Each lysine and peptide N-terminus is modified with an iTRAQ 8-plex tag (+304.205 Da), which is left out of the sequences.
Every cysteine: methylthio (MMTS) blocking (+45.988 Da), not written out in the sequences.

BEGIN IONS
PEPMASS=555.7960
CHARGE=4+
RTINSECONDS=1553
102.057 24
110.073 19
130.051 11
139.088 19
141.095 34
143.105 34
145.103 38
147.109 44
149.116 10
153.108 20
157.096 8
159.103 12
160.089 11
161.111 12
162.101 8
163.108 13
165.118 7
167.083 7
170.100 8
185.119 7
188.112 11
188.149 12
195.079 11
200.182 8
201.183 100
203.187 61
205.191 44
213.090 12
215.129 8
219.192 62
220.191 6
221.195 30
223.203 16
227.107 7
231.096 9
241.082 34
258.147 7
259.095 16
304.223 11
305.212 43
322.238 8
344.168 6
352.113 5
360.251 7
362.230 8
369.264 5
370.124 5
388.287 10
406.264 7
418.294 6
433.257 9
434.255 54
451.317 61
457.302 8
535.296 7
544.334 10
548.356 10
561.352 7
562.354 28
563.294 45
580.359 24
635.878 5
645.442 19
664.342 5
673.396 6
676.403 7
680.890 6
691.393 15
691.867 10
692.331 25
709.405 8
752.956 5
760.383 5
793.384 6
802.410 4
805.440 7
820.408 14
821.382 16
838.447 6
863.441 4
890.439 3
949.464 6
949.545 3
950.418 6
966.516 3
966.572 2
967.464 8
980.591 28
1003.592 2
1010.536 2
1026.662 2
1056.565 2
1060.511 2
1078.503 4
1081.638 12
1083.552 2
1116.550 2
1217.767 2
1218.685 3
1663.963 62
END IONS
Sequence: EEEEEKEEEK [99%]
PTMs: only the fixed ones | Chemical formula: C73[13C]21H154N21[15N]3O36 | Precursor error: -1.1 ppm | Bonds covered: 9 of 9 | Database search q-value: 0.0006 | Observed mass: 2219.155 Da
Explained peaks:
  451.317 y1
  580.359 y2
  709.405 y3
  838.447 y4
  635.878 y5++
  434.255 b1
  563.294 b2
  692.331 b3
  821.382 b4
  950.418 b5
  691.867 b6++
  562.354 y2-H2O
  691.393 y3-H2O
  406.264 a1
  535.296 a2
  664.342 a3
  793.384 a4
  305.212 cleaved tag

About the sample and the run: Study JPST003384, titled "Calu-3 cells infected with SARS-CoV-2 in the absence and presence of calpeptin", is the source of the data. Organism of origin: Homo sapiens. Sample conditions: strain: Calu-3; material: cells. Digestion enzyme: trypsin. MS used: TripleTOF 5600.